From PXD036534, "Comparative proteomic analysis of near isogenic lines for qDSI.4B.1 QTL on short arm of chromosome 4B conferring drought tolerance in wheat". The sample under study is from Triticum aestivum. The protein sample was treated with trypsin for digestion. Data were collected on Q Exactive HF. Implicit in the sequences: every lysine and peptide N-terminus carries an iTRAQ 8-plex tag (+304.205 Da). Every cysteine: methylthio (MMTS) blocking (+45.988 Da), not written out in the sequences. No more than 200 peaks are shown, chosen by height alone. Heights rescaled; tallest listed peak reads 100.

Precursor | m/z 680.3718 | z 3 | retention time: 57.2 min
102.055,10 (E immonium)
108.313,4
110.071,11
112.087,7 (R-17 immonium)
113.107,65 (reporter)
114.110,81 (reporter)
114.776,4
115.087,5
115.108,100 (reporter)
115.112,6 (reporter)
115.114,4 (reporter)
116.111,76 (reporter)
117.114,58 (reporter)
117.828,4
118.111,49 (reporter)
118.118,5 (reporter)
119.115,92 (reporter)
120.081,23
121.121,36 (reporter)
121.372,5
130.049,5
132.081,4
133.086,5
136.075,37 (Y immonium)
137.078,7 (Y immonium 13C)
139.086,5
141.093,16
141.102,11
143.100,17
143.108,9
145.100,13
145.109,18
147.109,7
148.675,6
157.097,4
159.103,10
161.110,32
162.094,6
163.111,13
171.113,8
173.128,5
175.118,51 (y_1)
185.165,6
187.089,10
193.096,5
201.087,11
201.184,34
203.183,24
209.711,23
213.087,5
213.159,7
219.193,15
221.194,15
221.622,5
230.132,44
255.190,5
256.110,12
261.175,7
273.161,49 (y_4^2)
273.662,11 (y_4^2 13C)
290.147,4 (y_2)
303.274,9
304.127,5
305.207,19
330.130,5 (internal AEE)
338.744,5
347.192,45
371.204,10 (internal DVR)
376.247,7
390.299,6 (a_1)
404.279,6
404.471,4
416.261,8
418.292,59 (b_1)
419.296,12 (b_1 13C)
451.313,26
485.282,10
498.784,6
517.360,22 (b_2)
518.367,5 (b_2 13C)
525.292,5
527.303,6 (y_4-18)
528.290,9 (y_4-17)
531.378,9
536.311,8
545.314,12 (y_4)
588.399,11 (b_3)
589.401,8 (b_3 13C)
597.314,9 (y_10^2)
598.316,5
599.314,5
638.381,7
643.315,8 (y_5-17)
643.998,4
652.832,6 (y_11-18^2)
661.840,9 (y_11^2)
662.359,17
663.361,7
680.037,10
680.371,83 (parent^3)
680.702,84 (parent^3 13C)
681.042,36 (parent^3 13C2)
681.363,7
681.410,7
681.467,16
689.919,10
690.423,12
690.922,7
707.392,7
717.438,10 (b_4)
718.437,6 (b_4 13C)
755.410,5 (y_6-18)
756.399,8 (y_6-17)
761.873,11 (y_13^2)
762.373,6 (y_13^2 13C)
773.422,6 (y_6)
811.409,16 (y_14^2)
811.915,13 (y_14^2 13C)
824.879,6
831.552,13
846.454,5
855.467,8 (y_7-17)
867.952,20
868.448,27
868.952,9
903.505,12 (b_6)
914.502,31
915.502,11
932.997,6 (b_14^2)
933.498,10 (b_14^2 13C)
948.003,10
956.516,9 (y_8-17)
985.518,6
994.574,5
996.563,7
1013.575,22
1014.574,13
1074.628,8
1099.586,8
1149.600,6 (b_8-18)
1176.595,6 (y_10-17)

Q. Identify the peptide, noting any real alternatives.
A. LVAEEGYTVLDVRDR (confidence 99%)

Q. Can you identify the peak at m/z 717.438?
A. The peak at m/z 717.438 is the ion b_4, which here means the first 4 residues (LVAE), charge 1+.